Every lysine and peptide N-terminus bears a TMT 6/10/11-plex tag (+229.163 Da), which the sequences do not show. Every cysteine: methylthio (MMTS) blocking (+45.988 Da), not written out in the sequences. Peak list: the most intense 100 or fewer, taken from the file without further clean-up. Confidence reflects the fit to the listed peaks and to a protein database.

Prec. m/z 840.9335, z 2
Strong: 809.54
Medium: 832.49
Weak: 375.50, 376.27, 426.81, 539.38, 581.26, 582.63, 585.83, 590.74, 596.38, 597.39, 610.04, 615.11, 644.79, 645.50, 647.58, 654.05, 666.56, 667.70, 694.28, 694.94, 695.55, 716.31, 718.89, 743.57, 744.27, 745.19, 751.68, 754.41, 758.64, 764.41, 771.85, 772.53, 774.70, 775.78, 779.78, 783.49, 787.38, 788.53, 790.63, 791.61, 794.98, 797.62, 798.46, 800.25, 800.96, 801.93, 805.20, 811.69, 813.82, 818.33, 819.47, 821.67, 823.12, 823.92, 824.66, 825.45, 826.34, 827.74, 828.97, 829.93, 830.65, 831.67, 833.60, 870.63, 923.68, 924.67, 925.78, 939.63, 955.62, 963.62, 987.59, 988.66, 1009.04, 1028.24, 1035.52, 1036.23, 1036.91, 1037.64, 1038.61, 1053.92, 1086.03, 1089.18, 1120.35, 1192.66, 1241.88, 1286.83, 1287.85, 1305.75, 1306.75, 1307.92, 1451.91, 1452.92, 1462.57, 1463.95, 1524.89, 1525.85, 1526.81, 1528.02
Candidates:
1. TTCLPM(+15.99)FGYK - fairly high, 90%
Modified residues: oxidation on M6 | Molecular formula: C70[13C]8H123N13[15N]2O19S3 | Precursor error: +2.0 ppm | Intensity explained: 5% | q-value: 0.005 | Protein match: Integrin beta-3 (ITGB3, P05106) | Residues: 208-217 | Order taken from the database: T1-L4, P5-K10
Fragment annotation:
694.28	b4
987.59	y6
988.66	y6 13C

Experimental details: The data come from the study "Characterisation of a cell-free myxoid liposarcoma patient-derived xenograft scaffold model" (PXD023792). Species: Homo sapiens. Digested with trypsin. Peptides were fragmented with CID and the spectra were recorded on Orbitrap Fusion. Low-resolution MS/MS; allow 0.5 m/z on fragment masses.